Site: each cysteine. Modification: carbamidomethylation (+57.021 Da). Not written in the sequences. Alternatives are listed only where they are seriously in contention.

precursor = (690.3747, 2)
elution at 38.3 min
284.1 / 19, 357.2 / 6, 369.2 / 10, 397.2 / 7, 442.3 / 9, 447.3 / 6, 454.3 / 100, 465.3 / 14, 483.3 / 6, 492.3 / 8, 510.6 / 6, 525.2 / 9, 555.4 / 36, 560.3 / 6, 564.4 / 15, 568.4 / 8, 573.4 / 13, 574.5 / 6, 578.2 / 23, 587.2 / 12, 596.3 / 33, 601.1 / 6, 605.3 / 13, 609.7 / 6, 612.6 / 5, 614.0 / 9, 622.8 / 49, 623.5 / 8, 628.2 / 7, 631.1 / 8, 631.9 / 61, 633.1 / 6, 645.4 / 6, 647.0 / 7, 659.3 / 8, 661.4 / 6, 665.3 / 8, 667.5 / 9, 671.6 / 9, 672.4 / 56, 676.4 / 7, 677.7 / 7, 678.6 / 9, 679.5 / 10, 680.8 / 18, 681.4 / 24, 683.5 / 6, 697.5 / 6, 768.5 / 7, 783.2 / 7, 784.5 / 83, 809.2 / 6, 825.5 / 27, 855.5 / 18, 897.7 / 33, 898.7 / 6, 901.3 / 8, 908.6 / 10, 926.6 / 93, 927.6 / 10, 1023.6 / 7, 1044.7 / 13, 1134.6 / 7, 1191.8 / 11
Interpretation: SFTFITKTPPAAV (very strong, 99%)
Chemical formula: C66H102N14O18 | Explained intensity: 60% | Cleavages seen: 11 of 12 | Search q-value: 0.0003 | Specificity: one end was not made by the enzyme | Stretches of unproven order: P10-A11
Fragment assignments:
mz,ion
357.2,y_4
454.3,y_5
465.3,b_4-H2O
483.3,b_4
555.4,y_6
564.4,y_11-H2O++
568.4,a_5
573.4,y_11++
596.3,b_5
631.9,b_12++
647.0,y_12++
679.5,b_6-H2O
681.4,p-H2O++
683.5,y_7
697.5,b_6
784.5,y_8
825.5,b_7
897.7,y_9
898.7,y_9 isotope
908.6,b_8-H2O
926.6,b_8
927.6,b_8 isotope
1023.6,b_9
1044.7,y_10
1191.8,b_11

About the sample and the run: Sample organism: Bacillus subtilis subsp. subtilis str. 168. Sample conditions: strain: 168 trp+; material: cells (intracellular proteins); extract: Arg-C digest; method: LTQ Orbitrap Elite, CID. These are CID spectra. Fragment masses are of low resolution, good to about 0.5 m/z.